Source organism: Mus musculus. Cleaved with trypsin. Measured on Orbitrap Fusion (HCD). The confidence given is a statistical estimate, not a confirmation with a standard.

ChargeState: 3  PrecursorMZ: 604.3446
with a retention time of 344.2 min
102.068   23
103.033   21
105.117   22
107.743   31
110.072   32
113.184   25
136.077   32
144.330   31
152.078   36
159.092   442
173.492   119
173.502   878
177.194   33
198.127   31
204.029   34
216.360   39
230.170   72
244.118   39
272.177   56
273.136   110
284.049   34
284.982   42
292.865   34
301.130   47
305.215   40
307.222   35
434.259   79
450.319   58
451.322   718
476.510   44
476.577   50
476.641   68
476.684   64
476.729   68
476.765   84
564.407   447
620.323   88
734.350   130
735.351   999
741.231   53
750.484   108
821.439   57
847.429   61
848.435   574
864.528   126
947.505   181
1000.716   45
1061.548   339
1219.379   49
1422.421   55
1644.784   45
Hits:
  [TMTpro]-EADDIVNWLK[TMTpro]: near certain, 99%
Modified residues: a TMTpro tag on the N-terminus and a TMTpro tag on K10
Calculated mass: 1810.0122 Da
Intensity explained: 62%
Cleavages seen: 8 of 9
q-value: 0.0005
Source protein: Protein disulfide-isomerase (P4hb, P09103)
Position in protein: 123-132
Species: Mus musculus
Observed mass: 1810.012 Da
Assigned peaks: {"b4": 735.351, "y1": 451.322, "b5": 848.435, "y2": 564.407, "imm(W)": 159.092, "b7": 1061.548, "b6": 947.505, "y4": 864.528, "int(NW-CO)": 273.136, "y3": 750.484, "b3": 620.323, "b1": 434.259, "int(NW)": 301.130, "whole tag": 305.215}